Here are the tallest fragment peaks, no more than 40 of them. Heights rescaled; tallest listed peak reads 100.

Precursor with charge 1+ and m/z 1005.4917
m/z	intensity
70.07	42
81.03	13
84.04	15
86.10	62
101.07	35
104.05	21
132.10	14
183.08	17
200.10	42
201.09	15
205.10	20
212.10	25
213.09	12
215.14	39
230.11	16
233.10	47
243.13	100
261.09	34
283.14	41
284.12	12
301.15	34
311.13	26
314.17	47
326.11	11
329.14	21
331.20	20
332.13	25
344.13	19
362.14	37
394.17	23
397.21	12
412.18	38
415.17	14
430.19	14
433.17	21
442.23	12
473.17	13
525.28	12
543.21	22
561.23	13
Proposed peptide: EAQTMEALL [very likely, 90%]
Modifications: none
Formula: C42H72N10O16S
Matched intensity: 41%
Cleavages seen: 5 of 8
Annotation:
70.07	42	?
81.03	13	?
84.04	15	imm E-H2O
86.10	62	imm L/I
101.07	35	imm Q
104.05	21	imm M
132.10	14	y1
183.08	17	?
200.10	42	?
201.09	15	b2
205.10	20	?
212.10	25	?
213.09	12	?
215.14	39	?
230.11	16	?
233.10	47	?
243.13	100	?
261.09	34	?
283.14	41	?
284.12	12	?
301.15	34	a3
311.13	26	?
314.17	47	internal-EAL
326.11	11	?
329.14	21	b3
331.20	20	?
332.13	25	internal-MEA
344.13	19	internal-TME-H2O
362.14	37	internal-TME
394.17	23	?
397.21	12	?
412.18	38	b4-H2O
415.17	14	?
430.19	14	b4
433.17	21	internal-TMEA
442.23	12	?
473.17	13	?
525.28	12	?
543.21	22	?
561.23	13	b5

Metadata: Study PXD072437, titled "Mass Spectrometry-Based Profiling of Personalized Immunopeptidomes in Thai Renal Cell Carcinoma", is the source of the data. Species sampled: Homo sapiens. The sample: material: kidney tumour tissue; clinical group: renal cell carcinoma; extract: HLA class I immunopeptides (W6/32 immunoprecipitation); fraction: 2. Was there a digestion step? No, the peptides were measured without protease treatment. The spectra were recorded on Q Exactive HF.